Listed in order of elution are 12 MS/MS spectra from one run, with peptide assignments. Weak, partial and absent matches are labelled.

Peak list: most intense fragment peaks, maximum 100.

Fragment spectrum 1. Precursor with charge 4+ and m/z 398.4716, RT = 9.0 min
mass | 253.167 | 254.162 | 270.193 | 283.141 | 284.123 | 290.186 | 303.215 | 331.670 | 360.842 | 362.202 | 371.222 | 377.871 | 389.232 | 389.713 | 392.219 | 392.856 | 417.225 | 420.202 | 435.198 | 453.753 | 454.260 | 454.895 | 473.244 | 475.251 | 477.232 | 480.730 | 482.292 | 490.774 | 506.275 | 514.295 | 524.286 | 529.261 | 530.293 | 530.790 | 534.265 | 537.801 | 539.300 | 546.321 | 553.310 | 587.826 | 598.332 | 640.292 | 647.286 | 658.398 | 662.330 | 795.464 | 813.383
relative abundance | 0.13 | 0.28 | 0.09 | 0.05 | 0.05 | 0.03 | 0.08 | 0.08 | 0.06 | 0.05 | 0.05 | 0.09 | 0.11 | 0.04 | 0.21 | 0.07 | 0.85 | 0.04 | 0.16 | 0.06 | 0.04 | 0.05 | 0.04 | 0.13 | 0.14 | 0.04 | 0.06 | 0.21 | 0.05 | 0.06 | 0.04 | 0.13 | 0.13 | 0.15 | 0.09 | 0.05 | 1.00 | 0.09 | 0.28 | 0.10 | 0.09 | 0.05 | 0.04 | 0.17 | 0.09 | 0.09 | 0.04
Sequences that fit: not identified

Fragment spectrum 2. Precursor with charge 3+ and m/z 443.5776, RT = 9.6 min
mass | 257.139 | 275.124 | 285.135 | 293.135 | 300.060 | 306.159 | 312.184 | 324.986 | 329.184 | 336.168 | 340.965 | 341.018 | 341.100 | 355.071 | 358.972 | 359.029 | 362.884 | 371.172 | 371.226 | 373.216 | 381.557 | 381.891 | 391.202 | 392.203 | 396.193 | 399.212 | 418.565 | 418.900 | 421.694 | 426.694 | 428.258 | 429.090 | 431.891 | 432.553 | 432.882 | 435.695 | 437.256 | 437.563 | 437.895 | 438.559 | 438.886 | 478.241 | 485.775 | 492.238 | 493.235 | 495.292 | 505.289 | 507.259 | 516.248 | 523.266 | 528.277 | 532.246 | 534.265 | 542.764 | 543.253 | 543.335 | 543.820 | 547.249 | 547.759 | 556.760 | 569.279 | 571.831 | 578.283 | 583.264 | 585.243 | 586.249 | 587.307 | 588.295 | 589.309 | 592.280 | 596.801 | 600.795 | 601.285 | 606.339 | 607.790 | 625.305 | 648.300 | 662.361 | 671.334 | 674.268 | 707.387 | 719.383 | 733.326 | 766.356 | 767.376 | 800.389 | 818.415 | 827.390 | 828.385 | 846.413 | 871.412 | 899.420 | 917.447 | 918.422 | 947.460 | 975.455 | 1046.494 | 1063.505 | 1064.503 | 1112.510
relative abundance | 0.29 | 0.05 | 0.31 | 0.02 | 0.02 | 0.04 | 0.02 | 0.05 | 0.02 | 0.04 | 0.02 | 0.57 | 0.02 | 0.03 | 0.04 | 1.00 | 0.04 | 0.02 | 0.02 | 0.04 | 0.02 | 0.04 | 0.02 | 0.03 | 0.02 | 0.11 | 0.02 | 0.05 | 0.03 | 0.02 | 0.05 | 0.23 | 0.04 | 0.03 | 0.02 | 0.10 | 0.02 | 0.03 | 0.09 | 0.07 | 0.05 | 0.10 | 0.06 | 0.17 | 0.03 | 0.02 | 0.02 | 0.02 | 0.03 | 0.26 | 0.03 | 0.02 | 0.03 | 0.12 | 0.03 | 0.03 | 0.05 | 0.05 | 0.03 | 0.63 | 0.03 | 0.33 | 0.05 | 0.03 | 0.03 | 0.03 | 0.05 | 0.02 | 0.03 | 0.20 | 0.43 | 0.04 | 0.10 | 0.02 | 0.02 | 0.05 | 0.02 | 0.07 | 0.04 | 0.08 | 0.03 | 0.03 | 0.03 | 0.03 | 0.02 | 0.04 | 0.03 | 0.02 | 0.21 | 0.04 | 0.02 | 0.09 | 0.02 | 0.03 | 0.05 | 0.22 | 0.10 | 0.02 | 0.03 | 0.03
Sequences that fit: no confident match

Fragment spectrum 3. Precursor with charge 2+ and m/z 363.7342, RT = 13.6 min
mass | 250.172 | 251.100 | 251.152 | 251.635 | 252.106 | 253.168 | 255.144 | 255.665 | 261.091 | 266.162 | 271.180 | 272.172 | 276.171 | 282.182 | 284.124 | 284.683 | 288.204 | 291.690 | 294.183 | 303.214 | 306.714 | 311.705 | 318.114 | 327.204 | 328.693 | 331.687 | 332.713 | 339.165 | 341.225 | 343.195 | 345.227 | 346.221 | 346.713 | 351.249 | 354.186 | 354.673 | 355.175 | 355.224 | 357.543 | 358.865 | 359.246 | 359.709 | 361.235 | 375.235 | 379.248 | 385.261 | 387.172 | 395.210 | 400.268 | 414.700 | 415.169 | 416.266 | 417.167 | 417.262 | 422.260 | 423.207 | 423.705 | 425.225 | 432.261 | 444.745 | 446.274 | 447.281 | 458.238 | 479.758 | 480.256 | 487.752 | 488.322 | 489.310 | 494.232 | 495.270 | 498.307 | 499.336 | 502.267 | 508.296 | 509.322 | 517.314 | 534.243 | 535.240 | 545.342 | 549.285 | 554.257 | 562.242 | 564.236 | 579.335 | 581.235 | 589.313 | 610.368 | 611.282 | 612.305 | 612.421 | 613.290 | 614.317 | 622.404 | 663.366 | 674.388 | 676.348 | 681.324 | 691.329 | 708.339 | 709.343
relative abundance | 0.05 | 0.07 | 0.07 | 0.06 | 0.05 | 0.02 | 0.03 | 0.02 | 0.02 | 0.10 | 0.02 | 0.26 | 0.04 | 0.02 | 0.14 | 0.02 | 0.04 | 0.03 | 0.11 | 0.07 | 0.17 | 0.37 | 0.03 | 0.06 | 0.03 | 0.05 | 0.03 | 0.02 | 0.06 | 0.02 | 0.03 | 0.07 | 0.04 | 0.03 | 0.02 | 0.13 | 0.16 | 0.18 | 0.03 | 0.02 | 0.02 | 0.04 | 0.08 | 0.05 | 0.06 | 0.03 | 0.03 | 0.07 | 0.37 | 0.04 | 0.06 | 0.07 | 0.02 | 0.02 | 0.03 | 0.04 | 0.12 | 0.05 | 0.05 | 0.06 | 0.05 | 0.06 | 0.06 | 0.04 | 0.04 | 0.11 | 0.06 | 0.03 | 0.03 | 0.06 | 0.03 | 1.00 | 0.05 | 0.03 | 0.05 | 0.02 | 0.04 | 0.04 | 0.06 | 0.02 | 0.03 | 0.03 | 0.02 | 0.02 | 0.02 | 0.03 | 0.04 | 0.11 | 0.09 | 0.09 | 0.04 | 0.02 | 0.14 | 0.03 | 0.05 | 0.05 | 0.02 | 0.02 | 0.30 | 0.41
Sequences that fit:
1) GGLVPRK: 30%
2) something unlisted: 70%
Fragment assignments:
250.172: y(4)++
303.214: y(2)+
306.714: y(5)++
327.204: b(4)+
355.224: p-NH3++
400.268: y(3)+
499.336: y(4)+
612.421: y(5)+

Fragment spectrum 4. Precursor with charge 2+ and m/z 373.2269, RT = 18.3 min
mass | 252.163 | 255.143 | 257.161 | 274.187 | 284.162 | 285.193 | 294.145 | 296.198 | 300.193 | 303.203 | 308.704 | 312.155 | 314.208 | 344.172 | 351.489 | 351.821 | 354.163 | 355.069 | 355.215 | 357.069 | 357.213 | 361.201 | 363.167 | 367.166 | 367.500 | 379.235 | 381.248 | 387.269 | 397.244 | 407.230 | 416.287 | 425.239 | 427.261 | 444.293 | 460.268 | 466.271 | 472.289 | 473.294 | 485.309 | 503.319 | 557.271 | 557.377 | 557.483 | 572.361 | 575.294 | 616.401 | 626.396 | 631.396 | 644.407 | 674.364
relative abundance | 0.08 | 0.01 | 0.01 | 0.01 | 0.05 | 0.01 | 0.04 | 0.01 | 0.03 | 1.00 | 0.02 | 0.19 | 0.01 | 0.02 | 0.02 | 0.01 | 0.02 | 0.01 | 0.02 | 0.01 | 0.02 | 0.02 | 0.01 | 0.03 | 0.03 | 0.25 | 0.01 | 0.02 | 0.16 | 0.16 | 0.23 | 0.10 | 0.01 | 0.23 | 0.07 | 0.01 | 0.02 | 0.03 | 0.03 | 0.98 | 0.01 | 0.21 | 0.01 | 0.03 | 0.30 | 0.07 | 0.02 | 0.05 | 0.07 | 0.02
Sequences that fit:
1) ELSLVGK: 75%
2) something unlisted: 25%
Fragment assignments:
252.163: y(5)++
285.193: y(3)-H2O+
296.198: internal LSL-H2O
300.193: y(6)-NH3++
303.203: y(3)+
308.704: y(6)++
312.155: b(3)-H2O+
314.208: internal LSL
357.213: internal SLVG
416.287: y(4)+
425.239: b(4)-H2O+
485.309: y(5)-H2O+
503.319: y(5)+
616.401: y(6)+
Looks chimeric with: TSLGLVR/2 at m/z 373.23, with y(2)+ 274.187, y(3)+ 387.269, y(4)+ 444.293, y(5)+ 557.377, y(6)+ 644.407

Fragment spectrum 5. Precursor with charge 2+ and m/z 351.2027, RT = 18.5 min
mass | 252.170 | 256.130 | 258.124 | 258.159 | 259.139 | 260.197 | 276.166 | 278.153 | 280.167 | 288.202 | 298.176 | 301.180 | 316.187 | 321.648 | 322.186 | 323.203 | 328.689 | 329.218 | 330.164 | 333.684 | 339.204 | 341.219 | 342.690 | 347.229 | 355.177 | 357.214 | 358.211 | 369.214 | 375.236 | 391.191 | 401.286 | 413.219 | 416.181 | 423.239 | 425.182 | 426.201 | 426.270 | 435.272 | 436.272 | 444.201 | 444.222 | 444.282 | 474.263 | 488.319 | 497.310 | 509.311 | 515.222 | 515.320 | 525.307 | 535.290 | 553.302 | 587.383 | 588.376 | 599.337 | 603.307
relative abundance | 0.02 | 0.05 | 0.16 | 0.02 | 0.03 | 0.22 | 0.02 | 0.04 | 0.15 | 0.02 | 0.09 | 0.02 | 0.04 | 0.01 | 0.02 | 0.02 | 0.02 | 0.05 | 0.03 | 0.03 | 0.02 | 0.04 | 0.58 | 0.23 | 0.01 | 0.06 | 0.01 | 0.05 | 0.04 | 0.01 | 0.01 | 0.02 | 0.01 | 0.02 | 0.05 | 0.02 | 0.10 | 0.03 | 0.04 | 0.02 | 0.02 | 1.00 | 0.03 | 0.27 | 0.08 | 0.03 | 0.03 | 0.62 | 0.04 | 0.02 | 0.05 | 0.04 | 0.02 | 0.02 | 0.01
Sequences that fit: not identified

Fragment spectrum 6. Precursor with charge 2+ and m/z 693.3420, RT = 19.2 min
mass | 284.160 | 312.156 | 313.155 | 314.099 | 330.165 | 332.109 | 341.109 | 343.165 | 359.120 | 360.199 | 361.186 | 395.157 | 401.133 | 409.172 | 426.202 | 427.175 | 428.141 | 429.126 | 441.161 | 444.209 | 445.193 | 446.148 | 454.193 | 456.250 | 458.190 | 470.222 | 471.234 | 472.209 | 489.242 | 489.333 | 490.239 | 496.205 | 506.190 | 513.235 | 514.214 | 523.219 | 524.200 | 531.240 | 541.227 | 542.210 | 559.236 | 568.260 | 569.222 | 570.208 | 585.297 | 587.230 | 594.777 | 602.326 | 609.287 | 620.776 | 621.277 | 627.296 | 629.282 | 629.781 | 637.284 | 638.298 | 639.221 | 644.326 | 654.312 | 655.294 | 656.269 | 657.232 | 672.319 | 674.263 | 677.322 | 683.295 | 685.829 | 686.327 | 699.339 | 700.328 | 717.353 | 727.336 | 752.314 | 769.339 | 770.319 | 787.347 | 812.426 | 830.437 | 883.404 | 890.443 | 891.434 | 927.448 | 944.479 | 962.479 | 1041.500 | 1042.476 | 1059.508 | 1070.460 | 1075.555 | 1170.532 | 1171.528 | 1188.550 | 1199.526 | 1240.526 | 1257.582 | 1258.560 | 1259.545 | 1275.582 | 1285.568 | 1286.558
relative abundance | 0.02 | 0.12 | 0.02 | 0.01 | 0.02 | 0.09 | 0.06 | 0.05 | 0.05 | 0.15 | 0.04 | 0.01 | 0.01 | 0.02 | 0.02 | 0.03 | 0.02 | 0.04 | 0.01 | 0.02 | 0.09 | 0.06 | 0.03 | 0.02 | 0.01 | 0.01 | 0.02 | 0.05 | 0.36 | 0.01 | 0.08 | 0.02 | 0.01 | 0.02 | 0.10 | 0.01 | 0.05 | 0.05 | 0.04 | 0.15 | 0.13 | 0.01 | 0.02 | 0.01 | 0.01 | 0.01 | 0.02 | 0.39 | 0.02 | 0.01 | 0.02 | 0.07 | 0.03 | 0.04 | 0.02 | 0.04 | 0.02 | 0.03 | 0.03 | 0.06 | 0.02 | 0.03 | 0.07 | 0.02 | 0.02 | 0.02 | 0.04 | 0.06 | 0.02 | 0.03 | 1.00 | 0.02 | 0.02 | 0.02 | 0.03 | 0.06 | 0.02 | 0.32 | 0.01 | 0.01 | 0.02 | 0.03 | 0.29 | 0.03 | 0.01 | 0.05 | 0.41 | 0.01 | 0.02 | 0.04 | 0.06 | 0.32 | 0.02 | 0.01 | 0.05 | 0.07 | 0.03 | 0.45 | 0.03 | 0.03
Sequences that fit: unassigned

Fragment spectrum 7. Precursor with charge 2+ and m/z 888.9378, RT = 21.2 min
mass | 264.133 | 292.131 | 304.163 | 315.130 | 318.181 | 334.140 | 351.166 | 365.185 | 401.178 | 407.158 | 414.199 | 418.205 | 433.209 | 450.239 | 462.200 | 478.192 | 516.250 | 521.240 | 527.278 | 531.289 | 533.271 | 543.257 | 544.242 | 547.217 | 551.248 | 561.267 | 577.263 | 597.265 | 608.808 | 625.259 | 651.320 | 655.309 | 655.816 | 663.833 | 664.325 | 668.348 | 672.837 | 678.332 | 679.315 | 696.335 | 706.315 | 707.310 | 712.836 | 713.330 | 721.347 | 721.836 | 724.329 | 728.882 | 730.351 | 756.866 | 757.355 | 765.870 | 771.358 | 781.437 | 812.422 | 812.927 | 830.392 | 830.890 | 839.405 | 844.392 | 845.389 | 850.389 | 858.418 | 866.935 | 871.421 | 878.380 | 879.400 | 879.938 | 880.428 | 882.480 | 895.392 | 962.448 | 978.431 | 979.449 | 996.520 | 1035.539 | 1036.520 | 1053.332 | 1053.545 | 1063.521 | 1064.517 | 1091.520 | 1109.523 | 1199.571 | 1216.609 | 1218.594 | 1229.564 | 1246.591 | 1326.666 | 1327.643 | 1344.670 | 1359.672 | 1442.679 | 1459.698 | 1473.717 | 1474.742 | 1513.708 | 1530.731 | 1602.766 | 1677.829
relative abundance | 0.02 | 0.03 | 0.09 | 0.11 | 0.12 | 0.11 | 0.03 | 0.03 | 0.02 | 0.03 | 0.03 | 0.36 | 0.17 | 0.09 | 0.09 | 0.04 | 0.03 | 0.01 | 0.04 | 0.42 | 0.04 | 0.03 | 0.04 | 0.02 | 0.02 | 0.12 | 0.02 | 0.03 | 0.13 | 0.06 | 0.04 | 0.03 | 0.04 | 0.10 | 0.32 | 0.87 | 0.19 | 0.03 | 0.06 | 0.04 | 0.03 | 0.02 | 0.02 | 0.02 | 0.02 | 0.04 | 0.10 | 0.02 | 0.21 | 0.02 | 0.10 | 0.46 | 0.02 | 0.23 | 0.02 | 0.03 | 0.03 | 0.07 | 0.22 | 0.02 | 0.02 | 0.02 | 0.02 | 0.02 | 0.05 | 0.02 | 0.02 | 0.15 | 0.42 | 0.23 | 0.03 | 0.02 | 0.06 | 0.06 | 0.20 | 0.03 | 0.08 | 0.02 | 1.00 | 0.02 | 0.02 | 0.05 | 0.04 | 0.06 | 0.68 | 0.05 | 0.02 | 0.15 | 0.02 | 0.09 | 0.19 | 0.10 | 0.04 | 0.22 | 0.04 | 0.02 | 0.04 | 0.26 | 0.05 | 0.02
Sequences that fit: no reliable match

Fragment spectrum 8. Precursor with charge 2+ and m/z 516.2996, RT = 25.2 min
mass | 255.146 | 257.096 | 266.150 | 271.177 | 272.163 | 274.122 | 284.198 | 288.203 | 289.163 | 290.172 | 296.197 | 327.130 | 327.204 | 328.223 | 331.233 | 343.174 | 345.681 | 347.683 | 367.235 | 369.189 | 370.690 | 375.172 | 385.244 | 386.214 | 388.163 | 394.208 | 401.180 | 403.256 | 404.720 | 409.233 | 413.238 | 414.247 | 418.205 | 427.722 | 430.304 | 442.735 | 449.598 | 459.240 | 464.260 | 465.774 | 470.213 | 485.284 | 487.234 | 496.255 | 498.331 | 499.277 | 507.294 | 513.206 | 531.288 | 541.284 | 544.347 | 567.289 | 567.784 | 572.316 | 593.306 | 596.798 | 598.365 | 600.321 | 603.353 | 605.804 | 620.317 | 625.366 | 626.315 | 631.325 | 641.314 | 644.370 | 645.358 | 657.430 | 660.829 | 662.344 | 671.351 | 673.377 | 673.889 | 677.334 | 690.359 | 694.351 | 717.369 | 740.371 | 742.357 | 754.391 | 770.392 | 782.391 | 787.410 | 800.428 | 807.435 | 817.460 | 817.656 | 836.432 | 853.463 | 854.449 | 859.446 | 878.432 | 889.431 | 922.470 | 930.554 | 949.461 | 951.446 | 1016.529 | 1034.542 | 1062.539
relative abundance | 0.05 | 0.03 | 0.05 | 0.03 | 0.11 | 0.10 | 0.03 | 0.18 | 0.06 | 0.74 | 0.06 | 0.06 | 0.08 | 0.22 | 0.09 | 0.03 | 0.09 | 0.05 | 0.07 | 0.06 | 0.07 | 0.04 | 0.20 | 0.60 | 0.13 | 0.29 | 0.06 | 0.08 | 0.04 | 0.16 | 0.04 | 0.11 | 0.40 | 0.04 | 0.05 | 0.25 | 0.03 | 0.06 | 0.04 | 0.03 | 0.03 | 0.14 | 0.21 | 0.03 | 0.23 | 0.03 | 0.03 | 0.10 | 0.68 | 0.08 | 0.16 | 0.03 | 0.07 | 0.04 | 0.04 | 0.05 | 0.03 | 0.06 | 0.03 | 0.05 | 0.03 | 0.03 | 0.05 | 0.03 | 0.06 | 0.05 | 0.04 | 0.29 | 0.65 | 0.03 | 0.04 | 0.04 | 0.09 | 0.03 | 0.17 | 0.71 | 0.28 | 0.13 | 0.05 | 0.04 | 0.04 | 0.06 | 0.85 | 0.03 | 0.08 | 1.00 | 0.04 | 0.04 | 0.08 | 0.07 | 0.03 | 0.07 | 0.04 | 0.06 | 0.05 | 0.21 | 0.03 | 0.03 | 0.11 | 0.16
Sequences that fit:
1) TLC[+57.0215]LNVIAK: 90%
Mods: carbamidomethylation on C3
Fragment assignments:
331.233: y(3)+
375.172: b(3)+
409.233: y(7)++
430.304: y(4)+
465.774: y(8)++
507.294: p-H2O++
544.347: y(5)+
657.430: y(6)+
800.428: y(7)-NH3+
817.460: y(7)+
930.554: y(8)+

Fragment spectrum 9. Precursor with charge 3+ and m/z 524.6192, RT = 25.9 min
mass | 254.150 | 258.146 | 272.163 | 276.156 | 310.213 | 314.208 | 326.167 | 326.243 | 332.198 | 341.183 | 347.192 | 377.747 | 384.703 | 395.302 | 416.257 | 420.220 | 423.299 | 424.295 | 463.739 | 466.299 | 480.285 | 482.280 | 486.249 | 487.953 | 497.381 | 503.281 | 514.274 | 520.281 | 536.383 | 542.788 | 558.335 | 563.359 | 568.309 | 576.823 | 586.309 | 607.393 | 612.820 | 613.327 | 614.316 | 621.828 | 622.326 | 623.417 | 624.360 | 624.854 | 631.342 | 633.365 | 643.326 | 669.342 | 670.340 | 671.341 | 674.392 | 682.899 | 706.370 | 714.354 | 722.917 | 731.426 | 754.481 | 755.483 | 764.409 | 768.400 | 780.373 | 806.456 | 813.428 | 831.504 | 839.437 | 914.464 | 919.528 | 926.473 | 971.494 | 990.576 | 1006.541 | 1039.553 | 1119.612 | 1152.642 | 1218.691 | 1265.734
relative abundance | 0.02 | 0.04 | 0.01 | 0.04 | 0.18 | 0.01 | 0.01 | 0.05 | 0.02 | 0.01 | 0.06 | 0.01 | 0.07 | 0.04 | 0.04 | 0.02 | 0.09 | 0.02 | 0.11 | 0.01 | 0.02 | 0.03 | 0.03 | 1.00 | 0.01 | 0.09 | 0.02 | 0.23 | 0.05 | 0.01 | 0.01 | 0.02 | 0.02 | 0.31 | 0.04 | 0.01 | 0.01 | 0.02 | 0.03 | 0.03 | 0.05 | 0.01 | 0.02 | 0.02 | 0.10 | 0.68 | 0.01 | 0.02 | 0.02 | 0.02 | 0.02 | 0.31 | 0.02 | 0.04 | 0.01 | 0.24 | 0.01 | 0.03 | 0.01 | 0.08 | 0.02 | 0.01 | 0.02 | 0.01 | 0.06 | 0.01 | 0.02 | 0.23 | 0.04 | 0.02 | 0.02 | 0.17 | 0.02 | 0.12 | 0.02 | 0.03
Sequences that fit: no peptide assigned

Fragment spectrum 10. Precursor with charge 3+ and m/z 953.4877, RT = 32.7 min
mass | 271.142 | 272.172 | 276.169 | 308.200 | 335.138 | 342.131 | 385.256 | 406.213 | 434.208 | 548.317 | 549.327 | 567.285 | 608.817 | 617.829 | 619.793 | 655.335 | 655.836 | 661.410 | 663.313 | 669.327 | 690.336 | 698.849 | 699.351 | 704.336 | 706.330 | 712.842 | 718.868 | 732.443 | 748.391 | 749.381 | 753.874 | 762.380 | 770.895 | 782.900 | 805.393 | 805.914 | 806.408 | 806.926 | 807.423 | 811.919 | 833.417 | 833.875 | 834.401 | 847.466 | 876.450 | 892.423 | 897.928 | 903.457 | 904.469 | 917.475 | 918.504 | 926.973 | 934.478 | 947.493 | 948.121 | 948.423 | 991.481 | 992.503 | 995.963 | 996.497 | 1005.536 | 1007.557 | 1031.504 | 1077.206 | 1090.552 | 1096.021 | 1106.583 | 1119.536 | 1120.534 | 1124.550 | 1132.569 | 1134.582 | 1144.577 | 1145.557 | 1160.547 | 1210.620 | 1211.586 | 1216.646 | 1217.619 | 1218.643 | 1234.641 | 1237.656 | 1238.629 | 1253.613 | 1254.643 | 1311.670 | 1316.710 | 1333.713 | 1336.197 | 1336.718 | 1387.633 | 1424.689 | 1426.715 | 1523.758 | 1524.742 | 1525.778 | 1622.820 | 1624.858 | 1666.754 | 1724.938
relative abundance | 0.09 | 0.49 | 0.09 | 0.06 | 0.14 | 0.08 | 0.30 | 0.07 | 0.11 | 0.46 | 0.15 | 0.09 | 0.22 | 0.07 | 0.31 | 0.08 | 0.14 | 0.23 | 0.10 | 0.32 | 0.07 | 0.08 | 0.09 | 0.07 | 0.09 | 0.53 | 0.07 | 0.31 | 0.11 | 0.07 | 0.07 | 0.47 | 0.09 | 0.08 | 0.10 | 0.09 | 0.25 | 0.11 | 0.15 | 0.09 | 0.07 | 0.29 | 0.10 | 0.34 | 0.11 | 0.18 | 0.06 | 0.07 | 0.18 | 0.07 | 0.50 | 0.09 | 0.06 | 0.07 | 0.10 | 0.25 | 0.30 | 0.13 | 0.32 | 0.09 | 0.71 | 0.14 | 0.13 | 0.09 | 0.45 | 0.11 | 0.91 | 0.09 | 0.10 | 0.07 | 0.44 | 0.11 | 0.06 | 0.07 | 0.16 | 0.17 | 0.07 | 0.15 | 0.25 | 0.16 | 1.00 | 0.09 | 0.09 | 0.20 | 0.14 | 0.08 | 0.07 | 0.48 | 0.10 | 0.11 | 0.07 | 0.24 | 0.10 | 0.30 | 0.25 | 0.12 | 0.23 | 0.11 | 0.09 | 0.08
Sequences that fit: not identified

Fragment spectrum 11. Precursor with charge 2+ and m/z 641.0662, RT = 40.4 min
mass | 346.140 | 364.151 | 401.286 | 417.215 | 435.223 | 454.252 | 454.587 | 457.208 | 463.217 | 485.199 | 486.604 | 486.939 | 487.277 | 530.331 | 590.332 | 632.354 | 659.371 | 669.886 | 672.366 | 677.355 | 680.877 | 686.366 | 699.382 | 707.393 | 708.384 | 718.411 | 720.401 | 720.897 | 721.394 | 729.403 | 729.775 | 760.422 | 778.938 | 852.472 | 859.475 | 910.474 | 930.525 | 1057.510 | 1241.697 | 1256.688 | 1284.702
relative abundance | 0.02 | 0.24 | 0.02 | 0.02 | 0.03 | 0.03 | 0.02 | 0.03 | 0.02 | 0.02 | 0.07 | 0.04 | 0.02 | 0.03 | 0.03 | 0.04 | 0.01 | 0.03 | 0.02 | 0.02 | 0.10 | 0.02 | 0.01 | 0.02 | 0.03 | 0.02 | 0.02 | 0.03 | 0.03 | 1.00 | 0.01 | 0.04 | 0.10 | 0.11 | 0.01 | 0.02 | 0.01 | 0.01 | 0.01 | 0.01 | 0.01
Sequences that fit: no reliable match

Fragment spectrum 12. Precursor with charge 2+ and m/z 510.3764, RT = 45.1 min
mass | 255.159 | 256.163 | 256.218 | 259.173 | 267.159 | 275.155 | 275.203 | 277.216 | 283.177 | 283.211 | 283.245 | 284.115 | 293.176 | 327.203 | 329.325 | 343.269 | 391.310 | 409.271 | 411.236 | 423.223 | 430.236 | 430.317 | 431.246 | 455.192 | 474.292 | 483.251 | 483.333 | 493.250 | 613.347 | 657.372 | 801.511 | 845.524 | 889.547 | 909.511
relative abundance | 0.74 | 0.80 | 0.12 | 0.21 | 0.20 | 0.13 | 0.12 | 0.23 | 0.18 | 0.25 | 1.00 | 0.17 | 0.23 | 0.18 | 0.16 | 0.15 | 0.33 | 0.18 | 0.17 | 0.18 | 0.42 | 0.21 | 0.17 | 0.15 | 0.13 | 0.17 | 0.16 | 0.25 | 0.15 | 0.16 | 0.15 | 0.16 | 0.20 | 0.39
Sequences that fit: unidentified

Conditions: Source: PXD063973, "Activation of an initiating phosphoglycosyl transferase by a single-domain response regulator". The sample originates from Myxococcus xanthus DK 1622. The sample: strain: DK1622 background; material: cells. Digestion protease: trypsin. Recorded with HCD fragmentation (instrument: Orbitrap Exploris 480).